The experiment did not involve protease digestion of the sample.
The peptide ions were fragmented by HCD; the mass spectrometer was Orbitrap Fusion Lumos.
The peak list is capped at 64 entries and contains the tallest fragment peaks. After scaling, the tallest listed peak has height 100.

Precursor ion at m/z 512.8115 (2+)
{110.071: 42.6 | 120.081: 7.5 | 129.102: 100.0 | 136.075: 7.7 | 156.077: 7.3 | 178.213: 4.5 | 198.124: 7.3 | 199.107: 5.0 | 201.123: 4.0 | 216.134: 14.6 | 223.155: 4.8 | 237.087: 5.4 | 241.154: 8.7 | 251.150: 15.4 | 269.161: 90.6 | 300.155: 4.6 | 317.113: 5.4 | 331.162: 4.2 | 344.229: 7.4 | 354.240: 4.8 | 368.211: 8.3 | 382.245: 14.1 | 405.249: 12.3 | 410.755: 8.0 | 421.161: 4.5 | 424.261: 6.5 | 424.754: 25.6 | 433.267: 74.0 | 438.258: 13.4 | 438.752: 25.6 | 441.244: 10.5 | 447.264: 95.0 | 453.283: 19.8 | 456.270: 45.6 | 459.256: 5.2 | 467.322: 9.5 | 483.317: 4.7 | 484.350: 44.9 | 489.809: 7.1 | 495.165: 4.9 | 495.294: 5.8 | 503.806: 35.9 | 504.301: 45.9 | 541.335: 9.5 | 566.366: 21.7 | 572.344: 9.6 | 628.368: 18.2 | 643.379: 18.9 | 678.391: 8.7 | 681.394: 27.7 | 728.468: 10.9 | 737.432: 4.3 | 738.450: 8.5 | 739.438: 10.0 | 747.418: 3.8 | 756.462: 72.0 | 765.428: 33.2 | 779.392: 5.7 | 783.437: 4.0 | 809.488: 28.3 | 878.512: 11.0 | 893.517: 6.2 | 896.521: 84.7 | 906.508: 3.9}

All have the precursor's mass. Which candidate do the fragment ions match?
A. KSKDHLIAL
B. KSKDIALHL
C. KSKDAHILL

The peptide is KSKDIALHL (B).

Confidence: secure
Marked peaks: 110.071 (immonium H); 198.124 (b2-H2O); 199.107 (b2-NH3); 216.134 (b2); 251.150 (y2-H2O); 269.161 (y2); 300.155 (int DIA); 331.162 (int SKD); 344.229 (b3); 382.245 (y3); 405.249 (y7²⁺); 438.258 (b8-H2O²⁺); 438.752 (b8-NH3²⁺); 441.244 (b4-H2O); 447.264 (b8²⁺); 453.283 (y4); 459.256 (b4); 503.806 (prec-H2O²⁺); 504.301 (prec-NH3²⁺); 566.366 (y5); 572.344 (b5); 643.379 (b6); 681.394 (y6); 728.468 (a7); 738.450 (b7-H2O); 739.438 (b7-NH3); 756.462 (b7); 809.488 (y7); 878.512 (y8-H2O); 893.517 (b8); 896.521 (y8)